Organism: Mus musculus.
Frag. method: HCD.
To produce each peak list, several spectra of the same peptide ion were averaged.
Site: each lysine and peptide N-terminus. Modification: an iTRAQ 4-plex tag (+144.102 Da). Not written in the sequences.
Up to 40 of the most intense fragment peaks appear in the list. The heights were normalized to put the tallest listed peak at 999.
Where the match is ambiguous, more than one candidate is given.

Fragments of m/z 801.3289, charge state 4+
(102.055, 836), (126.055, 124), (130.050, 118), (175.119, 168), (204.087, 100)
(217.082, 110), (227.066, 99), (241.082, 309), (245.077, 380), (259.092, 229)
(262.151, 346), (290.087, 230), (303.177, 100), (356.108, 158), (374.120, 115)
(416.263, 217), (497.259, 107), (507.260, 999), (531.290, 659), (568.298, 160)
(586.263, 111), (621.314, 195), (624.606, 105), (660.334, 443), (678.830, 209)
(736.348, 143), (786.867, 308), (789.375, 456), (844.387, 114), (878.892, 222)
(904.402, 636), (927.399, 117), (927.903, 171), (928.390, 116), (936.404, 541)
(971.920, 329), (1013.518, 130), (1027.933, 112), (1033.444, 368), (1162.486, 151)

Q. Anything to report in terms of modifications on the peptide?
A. Yes, namely phosphorylation on S12.

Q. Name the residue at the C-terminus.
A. R = arginine.

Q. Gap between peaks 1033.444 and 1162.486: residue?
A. The two peaks differ by 129.042; this matches glutamate (E), residue mass 129.043.

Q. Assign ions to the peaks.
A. [(175.119, "y_1+ +R"), (262.151, "y_2+ +S"), (1013.518, "y_8+"), (507.260, "y_8++"), (621.314, "y_10++ +ID"), (678.830, "y_11++ +D"), (736.348, "y_12++ +D"), (786.867, "y_13++ +T"), (844.387, "y_14++ +D"), (303.177, "b_2+ +GT"), (416.263, "b_3+ +L"), (531.290, "b_4+ +D"), (660.334, "b_5+ +E"), (789.375, "b_6+ +E"), (904.402, "b_7+ +D"), (1033.444, "b_8+ +E"), (1162.486, "b_9+ +E"), (878.892, "y_15-H3PO4++"), (936.404, "y_16-H3PO4++"), (971.920, "y_17-H3PO4++"), (217.082, "internal DT"), (227.066, "internal DE-H2O"), (241.082, "internal EE-H2O"), (245.077, "internal DE"), (259.092, "internal EE"), (356.108, "internal DEE-H2O"), (374.120, "internal DEE"), (102.055, "immonium E")]

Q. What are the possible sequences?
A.
1. GTLDEEDEEADS(ph)DTDDIDHRVTEESR, 0.98

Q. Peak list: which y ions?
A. y1, y2, y8, y10, y11, y12, y13 and y14.

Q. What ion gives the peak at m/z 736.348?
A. What appears at m/z 736.348 is y_12++, namely the last 12 residues (DDIDHRVTEESR), charge 2+.